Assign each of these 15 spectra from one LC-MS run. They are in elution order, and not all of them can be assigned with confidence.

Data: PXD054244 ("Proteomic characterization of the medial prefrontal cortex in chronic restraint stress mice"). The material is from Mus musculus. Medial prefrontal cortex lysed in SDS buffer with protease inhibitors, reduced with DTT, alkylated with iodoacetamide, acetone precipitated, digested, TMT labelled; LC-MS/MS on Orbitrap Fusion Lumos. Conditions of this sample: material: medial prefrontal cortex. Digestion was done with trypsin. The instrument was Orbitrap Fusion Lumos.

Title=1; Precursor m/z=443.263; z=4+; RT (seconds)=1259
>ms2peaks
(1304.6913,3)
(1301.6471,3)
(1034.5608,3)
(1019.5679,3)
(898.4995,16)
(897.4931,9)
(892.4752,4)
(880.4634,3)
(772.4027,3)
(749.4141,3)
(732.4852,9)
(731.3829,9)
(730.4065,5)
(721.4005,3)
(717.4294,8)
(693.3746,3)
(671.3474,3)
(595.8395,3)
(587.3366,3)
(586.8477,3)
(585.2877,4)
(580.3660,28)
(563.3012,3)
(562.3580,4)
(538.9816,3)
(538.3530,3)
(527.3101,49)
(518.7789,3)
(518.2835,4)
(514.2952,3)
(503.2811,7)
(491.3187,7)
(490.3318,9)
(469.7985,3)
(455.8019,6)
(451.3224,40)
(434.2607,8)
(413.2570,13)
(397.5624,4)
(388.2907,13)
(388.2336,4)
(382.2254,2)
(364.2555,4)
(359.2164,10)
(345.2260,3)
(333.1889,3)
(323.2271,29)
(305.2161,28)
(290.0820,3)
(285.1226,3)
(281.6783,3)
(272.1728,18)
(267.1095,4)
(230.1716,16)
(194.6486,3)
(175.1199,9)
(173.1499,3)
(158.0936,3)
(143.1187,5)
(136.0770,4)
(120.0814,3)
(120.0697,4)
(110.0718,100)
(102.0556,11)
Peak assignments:
imm. H	110.0718
b7(2+)	527.3101
y1	451.3224
y2	580.3660
whole tag	305.2161
imm. E	102.0556
y3(2+)	359.2164
y3	717.4294
b5(2+)	434.2607
y2-H2O	562.3580
b8(3+)	397.5624
HE internal	267.1095
imm. F	120.0814
b8(2+)	595.8395
y2-H2O(2+)	281.6783
b8-NH3(2+)	587.3366
Peptide call: (+304.21)-RASTFVSHEK(+304.21)
ID confidence: 0.85
Calculated monoisotopic mass: 1769.0081 Da
Intensity explained: 52%
Source protein: LETM1 domain-containing protein 1 (Letmd1, Q924L1)
Species: Mus musculus

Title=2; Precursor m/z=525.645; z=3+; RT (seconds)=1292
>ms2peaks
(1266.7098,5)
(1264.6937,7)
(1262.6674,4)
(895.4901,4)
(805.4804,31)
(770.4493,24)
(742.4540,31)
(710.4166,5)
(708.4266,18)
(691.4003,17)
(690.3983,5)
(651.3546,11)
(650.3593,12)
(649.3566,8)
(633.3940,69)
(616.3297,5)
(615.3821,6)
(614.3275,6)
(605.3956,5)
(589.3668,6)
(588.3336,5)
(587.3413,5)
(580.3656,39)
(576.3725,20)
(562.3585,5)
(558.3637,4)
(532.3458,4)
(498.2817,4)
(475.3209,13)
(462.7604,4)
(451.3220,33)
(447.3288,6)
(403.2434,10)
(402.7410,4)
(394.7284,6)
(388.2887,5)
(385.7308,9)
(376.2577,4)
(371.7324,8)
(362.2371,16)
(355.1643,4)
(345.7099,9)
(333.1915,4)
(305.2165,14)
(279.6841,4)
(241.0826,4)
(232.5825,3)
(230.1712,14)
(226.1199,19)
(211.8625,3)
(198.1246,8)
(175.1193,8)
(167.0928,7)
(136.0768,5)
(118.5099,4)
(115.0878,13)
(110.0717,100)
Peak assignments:
imm. H	110.0717
b4	633.3940
y2	580.3656
y1	451.3220
a5	742.4540
y4	805.4804
b5	770.4493
b3	576.3725
PQ internal	226.1199
y3	708.4266
y3-NH3	691.4003
b1	362.2371
whole tag	305.2165
b2	475.3209
y4(2+)	403.2434
y3-H2O(2+)	345.7099
b5(2+)	385.7308
PQ-CO internal	198.1246
b4-H2O	615.3821
a2	447.3288
y4-NH3(2+)	394.7284
y2-H2O	562.3585
a4	605.3956
PQE internal	355.1643
b7(2+)	498.2817
y5-H2O(2+)	462.7604
b3-H2O	558.3637
Peptide call: (+304.21)-GLTGHPQEK(+304.21)
ID confidence: 0.99
Calculated monoisotopic mass: 1573.9073 Da
Intensity explained: 74%
Source protein: E3 ubiquitin-protein ligase RNF25 (Rnf25, Q9QZR0)
Species: Mus musculus

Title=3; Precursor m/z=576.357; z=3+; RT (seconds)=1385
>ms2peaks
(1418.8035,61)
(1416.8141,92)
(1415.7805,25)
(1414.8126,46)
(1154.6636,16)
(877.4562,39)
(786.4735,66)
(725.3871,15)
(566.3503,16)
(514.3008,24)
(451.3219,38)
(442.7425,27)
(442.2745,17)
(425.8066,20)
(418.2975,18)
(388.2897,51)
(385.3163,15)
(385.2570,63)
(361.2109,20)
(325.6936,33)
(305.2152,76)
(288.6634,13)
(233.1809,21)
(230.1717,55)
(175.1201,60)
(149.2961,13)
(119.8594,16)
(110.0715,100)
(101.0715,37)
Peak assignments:
imm. H	110.0715
whole tag	305.2152
y3	385.2570
y1	175.1201
y7	877.4562
y4	514.3008
b2(2+)	425.8066
b1	418.2975
Peptide call: (+304.21)-LK(+304.21)PHEEPLR
ID confidence: 0.99
Calculated monoisotopic mass: 1726.0387 Da
Intensity explained: 37%
Source protein: Tyrosine-protein phosphatase non-receptor type 9 (Ptpn9, O35239)
Species: Mus musculus

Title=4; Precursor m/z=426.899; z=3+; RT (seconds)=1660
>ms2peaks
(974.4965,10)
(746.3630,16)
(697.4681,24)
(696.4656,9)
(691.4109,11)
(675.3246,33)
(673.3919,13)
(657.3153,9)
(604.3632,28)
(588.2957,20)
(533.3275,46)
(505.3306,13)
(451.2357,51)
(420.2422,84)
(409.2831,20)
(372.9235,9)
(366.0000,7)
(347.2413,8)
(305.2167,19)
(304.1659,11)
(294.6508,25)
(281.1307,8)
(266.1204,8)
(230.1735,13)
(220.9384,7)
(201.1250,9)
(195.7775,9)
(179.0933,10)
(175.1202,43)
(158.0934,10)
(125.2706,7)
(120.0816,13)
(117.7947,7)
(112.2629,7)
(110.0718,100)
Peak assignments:
imm. H	110.0718
b1	420.2422
y3	451.2357
b2	533.3275
y1	175.1202
y5	675.3246
b3	604.3632
y4(2+)	294.6508
y4	588.2957
whole tag	305.2167
y6	746.3630
a2	505.3306
imm. F	120.0816
b4-H2O	673.3919
y2	304.1659
b4	691.4109
y1-NH3	158.0934
y5-H2O	657.3153
Peptide call: (+304.21)-DLASHFER
ID confidence: 0.99
Calculated monoisotopic mass: 1277.6689 Da
Intensity explained: 76%
Source protein: Sorbin and SH3 domain-containing protein 1 (Sorbs1, Q62417)
Species: Mus musculus

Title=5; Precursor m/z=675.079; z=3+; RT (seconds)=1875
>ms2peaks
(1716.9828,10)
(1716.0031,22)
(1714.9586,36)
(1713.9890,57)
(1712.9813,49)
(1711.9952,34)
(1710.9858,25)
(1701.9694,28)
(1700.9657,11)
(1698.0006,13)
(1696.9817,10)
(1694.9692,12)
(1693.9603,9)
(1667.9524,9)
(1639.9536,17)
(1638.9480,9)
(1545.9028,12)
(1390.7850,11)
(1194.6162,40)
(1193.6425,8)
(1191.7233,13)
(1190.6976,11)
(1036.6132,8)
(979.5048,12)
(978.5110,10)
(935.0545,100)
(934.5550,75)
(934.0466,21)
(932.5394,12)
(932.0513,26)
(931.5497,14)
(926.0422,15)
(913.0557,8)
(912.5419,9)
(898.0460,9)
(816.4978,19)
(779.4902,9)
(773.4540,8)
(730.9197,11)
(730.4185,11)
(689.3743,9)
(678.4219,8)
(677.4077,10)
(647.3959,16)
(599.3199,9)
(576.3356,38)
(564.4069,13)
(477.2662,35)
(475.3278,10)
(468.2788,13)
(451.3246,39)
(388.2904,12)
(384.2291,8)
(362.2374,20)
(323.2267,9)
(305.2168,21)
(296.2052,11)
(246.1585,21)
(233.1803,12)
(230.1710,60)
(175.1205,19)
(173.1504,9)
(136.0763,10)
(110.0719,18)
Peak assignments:
y1	451.3246
whole tag	305.2168
b1	362.2374
b5-NH3	816.4978
y2	564.4069
b12(2+)+i	730.9197
y9	1190.6976
b12(2+)	730.4185
b2	475.3278
b4	677.4077
b6-H2O	912.5419
y4	779.4902
y7	1036.6132
Peptide call: (+304.21)-GLTTRPGSGLTNIK(+304.21)
ID confidence: 0.90
Calculated monoisotopic mass: 2022.2083 Da
Intensity explained: 15%
Source protein: Amyloid-beta precursor protein (App, P12023)
Species: Mus musculus

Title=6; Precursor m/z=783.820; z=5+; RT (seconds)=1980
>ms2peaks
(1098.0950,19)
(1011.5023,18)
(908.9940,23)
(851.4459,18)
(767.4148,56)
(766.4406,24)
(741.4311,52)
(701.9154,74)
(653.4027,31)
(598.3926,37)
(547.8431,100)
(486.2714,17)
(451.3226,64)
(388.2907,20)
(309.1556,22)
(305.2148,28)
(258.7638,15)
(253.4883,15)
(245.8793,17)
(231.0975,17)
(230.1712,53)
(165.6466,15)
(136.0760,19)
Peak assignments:
b4(2+)	547.8431
b7(2+)	701.9154
y1	451.3226
b8-H2O(2+)	741.4311
y3	653.4027
whole tag	305.2148
b11(2+)	908.9940
PPN internal	309.1556
TE internal	231.0975
Peptide call: (+304.21)-VEEK(+304.21)PPNPMEGMTEEQK(+304.21)EHEAMK(+304.21)
ID confidence: 0.60

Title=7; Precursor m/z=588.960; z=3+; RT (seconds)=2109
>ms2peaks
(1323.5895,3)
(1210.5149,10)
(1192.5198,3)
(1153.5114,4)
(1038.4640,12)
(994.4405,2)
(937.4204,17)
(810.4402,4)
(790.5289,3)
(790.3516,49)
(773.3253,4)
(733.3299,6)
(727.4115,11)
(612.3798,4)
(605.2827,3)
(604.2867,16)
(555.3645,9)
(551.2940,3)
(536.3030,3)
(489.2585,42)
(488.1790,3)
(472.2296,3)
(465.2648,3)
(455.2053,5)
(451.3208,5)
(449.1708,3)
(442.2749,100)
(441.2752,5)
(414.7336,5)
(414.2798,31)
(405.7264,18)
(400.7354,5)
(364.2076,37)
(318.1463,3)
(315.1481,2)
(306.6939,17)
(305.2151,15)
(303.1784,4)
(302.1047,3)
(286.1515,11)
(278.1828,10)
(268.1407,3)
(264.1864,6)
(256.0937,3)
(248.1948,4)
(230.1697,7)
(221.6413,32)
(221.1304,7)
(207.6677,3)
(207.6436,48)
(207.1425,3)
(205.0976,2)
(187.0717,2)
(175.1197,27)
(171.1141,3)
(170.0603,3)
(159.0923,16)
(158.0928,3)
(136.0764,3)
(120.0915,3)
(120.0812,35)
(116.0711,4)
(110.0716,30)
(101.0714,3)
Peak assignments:
b1	442.2749
y6	790.3516
y3	489.2585
b4(2+)	364.2076
imm. F	120.0812
b1(2+)	221.6413
a1	414.2798
imm. H	110.0716
y1	175.1197
b5-H2O(2+)	405.7264
b3(2+)	306.6939
y7	937.4204
y4	604.2867
imm. W	159.0923
whole tag	305.2151
y8	1038.4640
y2-NH3	286.1515
b4	727.4115
b2(2+)	278.1828
y10	1210.5149
b2	555.3645
y5	733.3299
b5(2+)	414.7336
y2	303.1784
y6-NH3	773.3253
b5-H2O	810.4402
b3	612.3798
y3-NH3	472.2296
LG internal	171.1141
GEDW internal	488.1790
y1-NH3	158.0928
imm. Q	101.0714
FGED internal	449.1708
GE internal	187.0717
FG internal	205.0976
WQ internal	315.1481
Peptide call: (+304.21)-HLGDTFGEDWQR
ID confidence: 0.99
Calculated monoisotopic mass: 1763.8552 Da
Intensity explained: 80%
Source protein: SHC-transforming protein 3 (Shc3, Q61120)
Species: Mus musculus

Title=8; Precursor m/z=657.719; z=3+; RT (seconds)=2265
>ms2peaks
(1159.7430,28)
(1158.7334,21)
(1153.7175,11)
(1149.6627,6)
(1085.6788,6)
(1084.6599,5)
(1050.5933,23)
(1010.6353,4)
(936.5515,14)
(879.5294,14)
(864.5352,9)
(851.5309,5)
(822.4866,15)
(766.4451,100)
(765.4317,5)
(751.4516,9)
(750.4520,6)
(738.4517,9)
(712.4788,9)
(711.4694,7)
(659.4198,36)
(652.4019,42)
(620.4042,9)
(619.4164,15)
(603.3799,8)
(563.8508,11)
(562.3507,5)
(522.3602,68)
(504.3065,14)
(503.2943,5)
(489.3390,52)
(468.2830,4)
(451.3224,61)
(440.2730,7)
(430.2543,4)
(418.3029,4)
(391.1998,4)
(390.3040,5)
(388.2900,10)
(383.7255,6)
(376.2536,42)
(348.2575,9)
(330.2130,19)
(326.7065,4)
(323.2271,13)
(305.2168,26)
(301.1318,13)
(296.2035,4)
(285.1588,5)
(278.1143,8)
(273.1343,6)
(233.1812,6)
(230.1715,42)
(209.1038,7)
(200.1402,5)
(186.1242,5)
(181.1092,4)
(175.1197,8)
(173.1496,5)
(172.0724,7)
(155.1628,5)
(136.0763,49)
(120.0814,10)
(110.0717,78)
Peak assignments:
b4	766.4451
imm. H	110.0717
y2	522.3602
y1	451.3224
b2	489.3390
imm. Y	136.0763
b3	652.4019
b1	376.2536
y3	659.4198
whole tag	305.2168
b7	1050.5933
y3(2+)	330.2130
y4	822.4866
b5	879.5294
b6	936.5515
YH internal	301.1318
a1	348.2575
a4	738.4517
YN internal	278.1143
HA internal	209.1038
GN internal	172.0724
b8	1149.6627
YH-CO internal	273.1343
a5	851.5309
NIG internal	285.1588
HA-CO internal	181.1092
LYN internal	391.1998
Peptide call: (+304.21)-ALYNIGNVYHAK(+304.21)
ID confidence: 0.90
Not ruled out: (+304.21)-ALYNLGNVYHAK(+304.21), 0.05
Mass alone cannot separate the I and L versions.
Calculated monoisotopic mass: 1970.1235 Da
Intensity explained: 68%

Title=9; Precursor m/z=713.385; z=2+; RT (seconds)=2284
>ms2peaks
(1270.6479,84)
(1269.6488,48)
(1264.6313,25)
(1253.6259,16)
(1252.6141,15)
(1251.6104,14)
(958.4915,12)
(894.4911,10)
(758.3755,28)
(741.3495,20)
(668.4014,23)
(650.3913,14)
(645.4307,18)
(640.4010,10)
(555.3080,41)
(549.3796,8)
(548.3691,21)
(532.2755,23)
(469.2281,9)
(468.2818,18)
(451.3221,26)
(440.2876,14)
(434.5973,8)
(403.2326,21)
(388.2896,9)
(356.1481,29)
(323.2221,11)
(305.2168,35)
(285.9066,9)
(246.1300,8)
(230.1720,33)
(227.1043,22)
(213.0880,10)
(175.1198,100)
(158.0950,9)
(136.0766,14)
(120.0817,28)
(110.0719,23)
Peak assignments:
y1	175.1198
b2	555.3080
whole tag	305.2168
PEE internal	356.1481
y6	758.3755
y4	532.2755
b3	668.4014
PE internal	227.1043
y3	403.2326
y6-NH3	741.3495
b1	468.2818
a1	440.2876
b3-H2O	650.3913
imm. Y	136.0766
y8	958.4915
b5	894.4911
a3	640.4010
y1-NH3	158.0950
Peptide call: (+304.21)-YSIPEELDR
ID confidence: 0.99
Calculated monoisotopic mass: 1424.7472 Da
Intensity explained: 51%

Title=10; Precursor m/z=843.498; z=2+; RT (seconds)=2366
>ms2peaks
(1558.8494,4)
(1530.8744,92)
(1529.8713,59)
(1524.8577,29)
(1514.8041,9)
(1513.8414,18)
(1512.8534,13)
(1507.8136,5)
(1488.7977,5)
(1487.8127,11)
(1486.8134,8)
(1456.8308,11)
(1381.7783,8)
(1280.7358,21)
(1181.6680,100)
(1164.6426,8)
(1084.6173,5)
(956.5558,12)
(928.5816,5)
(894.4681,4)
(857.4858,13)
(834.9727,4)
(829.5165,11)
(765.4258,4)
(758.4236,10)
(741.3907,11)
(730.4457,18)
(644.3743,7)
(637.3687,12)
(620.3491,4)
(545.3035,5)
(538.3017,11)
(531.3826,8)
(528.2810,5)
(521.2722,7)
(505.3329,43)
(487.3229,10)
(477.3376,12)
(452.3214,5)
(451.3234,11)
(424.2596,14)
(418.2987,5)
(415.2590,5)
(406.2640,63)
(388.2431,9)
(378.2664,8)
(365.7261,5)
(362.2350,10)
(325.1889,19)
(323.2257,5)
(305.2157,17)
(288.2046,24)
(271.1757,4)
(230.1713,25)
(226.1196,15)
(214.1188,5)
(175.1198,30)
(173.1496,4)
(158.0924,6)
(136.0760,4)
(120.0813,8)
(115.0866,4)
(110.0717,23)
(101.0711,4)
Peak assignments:
y10	1181.6680
b1	406.2640
b2	505.3329
y1	175.1198
y2	288.2046
y11	1280.7358
VPQ internal	325.1889
b4	730.4457
whole tag	305.2157
PQ internal	226.1196
VPQV internal	424.2596
y7	857.4858
PQVVNV internal	637.3687
a2	477.3376
y8	956.5558
b5	829.5165
y6-NH3	741.3907
PQVVN internal	538.3017
b2-H2O	487.3229
y6	758.4236
y10-NH3	1164.6426
a1	378.2664
b10-NH3	1381.7783
y5	644.3743
y1-NH3	158.0924
y4	545.3035
b6	928.5816
y4-NH3	528.2810
y9	1084.6173
VN internal	214.1188
imm. Q	101.0711
y2-NH3	271.1757
Peptide call: (+304.21)-TVPQVVNVQELR
ID confidence: 0.99
Calculated monoisotopic mass: 1684.9797 Da
Intensity explained: 56%
Source protein: Nuclear pore complex protein Nup214 (Nup214, Q80U93)
Species: Mus musculus

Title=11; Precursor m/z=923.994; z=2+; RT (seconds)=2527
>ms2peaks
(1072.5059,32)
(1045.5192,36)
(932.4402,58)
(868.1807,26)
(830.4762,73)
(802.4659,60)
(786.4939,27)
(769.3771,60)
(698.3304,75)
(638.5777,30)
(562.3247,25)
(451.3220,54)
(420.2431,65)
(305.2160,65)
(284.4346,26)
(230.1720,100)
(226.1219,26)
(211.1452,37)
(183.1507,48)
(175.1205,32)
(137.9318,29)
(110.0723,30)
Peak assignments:
b3	698.3304
b1	420.2431
whole tag	305.2160
b4	769.3771
y4	802.4659
b5	932.4402
y1	451.3220
b6	1045.5192
Peptide call: (+304.21)-DYDAYLSYTK(+304.21)
ID confidence: 0.99
Calculated monoisotopic mass: 1845.9646 Da
Intensity explained: 47%
Source protein: Interleukin-1 receptor accessory protein-like 1 (Il1rapl1, P59823)
Species: Mus musculus

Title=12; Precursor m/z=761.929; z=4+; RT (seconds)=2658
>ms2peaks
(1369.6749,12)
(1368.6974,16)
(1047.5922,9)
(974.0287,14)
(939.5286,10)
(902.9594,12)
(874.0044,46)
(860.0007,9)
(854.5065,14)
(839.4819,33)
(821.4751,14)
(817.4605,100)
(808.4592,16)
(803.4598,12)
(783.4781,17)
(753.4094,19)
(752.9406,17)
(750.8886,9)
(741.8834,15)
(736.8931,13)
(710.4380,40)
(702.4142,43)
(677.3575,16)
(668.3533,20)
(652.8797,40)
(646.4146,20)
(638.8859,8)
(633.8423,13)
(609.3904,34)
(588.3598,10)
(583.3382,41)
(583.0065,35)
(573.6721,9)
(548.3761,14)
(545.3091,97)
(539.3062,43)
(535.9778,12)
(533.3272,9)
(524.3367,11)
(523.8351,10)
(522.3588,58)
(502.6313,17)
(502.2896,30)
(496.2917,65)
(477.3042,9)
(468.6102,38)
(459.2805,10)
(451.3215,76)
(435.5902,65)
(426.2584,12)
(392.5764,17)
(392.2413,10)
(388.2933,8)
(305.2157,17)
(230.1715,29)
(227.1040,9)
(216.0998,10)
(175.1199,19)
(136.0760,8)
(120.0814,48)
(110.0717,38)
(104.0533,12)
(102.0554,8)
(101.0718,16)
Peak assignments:
b9(2+)	817.4605
b9(3+)	545.3091
y1	451.3215
b6(3+)	435.5902
y2	522.3588
b10(2+)	874.0044
b7(2+)	702.4142
b10(3+)+i	583.3382
y4	710.4380
b6(2+)	652.8797
b7(3+)	468.6102
imm. H	110.0717
b10(3+)	583.0065
y3	609.3904
y5	839.4819
b8(3+)	502.2896
whole tag	305.2157
b8(2+)	752.9406
b5(3+)	392.5764
imm. Q	101.0718
b9-H2O(2+)	808.4592
b12-H2O(2+)	974.0287
y5-H2O	821.4751
imm. M	104.0533
b4(2+)+i	524.3367
b4(2+)	523.8351
SQ internal	216.0998
b11(2+)	939.5286
b5(2+)	588.3598
b2	477.3042
imm. E	102.0554
Peptide call: (+304.21)-ATHK(+304.21)EEVTELMSQIETSAK(+304.21)
ID confidence: 0.99
Calculated monoisotopic mass: 3043.6681 Da
Intensity explained: 64%
Source protein: GRIP and coiled-coil domain-containing protein 2 (Gcc2, Q8CHG3)
Species: Mus musculus

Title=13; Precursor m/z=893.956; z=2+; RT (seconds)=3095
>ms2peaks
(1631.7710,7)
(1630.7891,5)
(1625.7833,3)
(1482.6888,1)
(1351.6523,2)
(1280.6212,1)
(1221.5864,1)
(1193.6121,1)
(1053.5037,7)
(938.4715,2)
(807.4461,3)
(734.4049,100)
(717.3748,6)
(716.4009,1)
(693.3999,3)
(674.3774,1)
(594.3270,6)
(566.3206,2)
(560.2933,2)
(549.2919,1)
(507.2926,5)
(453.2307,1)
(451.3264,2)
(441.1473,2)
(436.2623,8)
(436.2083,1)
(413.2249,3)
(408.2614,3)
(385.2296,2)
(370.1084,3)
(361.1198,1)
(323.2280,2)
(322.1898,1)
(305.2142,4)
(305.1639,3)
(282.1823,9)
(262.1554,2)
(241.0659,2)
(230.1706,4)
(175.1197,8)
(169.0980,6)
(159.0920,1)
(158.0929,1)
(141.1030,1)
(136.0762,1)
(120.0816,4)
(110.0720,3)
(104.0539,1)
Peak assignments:
y6	734.4049
PAL internal	282.1823
y1	175.1197
b1	436.2623
b7	1053.5037
b3	594.3270
PA internal	169.0980
y6-NH3	717.3748
b2	507.2926
whole tag	305.2142
imm. F	120.0816
a1	408.2614
PALM internal	413.2249
b4	693.3999
b5	807.4461
y2-NH3	305.1639
PALMF internal	560.2933
y4	566.3206
y12	1351.6523
b6	938.4715
imm. M	104.0539
b9	1221.5864
y3	453.2307
y11	1280.6212
y3-NH3	436.2083
y2	322.1898
y1-NH3	158.0929
NMD internal	361.1198
y4-NH3	549.2919
PA-CO internal	141.1030
Peptide call: (+304.21)-MASVNMDPALMFR
ID confidence: 0.99
Calculated monoisotopic mass: 1785.8901 Da
Intensity explained: 82%
Source protein: Rap guanine nucleotide exchange factor 2 (Rapgef2, Q8CHG7)
Species: Mus musculus

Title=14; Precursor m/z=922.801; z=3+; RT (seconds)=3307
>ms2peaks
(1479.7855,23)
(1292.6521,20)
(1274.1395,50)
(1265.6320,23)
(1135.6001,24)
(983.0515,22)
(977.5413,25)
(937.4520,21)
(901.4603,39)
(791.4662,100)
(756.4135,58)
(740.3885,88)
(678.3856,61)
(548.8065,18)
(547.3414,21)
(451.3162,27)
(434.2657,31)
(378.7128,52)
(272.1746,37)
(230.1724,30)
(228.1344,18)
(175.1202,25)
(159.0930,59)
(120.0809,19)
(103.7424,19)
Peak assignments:
b4	791.4662
b3	678.3856
imm. W	159.0930
y6	756.4135
y6(2+)	378.7128
y2	272.1746
b1	434.2657
b5	977.5413
y1	175.1202
b2	547.3414
IN internal	228.1344
Peptide call: (+304.21)-ELMLWM(+15.99)DGINLQMDAQERPR
ID confidence: 0.55
Not ruled out: (+304.21)-ELMLWMDGINLQM(+15.99)DAQERPR, 0.35
The doubt is over which residue is modified.
Source protein: Spectrin beta chain (Sptbn2, Q68FG2)
Species: Mus musculus

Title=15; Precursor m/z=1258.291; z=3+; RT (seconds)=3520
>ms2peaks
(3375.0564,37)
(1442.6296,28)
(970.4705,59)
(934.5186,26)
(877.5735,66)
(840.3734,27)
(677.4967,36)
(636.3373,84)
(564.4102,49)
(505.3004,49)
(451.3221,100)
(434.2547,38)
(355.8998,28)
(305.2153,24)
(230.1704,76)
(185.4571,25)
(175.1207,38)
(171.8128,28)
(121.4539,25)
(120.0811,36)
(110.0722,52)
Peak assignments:
y1	451.3221
b3	636.3373
y5	877.5735
imm. H	110.0722
y2	564.4102
b2	505.3004
b1	434.2547
imm. F	120.0811
y3	677.4967
b10	1442.6296
whole tag	305.2153
Peptide call: (+304.21)-EAMFDDDADQFPDDLSLDHSDLVAELLK(+304.21)
ID confidence: 0.90
Calculated monoisotopic mass: 3771.8322 Da
Intensity explained: 60%
Source protein: CLIP-associating protein 2 (Clasp2, Q8BRT1)
Species: Mus musculus